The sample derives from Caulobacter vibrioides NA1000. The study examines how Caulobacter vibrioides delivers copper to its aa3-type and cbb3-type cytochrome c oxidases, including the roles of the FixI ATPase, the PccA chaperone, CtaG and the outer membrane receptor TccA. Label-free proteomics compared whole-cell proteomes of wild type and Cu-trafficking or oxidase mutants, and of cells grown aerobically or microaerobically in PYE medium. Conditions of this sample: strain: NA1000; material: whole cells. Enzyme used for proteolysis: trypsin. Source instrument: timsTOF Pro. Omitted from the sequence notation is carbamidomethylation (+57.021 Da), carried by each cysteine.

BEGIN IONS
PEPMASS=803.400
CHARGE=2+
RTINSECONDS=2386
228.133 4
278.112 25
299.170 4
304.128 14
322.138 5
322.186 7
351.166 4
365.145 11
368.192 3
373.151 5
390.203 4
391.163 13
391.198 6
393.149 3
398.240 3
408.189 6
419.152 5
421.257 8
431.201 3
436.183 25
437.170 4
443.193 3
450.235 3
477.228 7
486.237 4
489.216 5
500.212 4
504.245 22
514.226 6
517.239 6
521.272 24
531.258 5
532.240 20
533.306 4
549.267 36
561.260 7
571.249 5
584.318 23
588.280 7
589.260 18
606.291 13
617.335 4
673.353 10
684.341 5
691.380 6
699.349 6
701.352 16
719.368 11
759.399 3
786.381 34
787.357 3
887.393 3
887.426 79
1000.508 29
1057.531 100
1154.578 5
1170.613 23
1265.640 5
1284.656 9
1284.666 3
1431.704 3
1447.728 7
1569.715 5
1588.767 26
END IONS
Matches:
* ASYNLGITSDYVFR, uncertain
* ASYNLGLTSDYVFR, uncertain
* ASYNIGLTSDYVFR, outside chance
Observed mass: 1604.785 Da
Ions assigned under the best match: [(228.133, "int(NL)"), (278.112, "int(YN)"), (304.128, "b3-H2O"), (322.138, "b3"), (322.186, "y2"), (365.145, "int(SYN)"), (391.198, "int(YNL)"), (398.240, "int(NLGI)"), (408.189, "a4"), (419.152, "b4-NH3"), (421.257, "y3"), (436.183, "b4"), (521.272, "a5"), (531.258, "b5-H2O"), (532.240, "b5-NH3"), (549.267, "b5"), (584.318, "y4"), (588.280, "b6-H2O"), (589.260, "b6-NH3"), (606.291, "b6"), (691.380, "a7"), (699.349, "y5"), (701.352, "b7-H2O"), (719.368, "b7"), (786.381, "y6"), (887.426, "y7"), (1000.508, "y8"), (1057.531, "y9"), (1170.613, "y10"), (1284.656, "y11"), (1447.728, "y12")]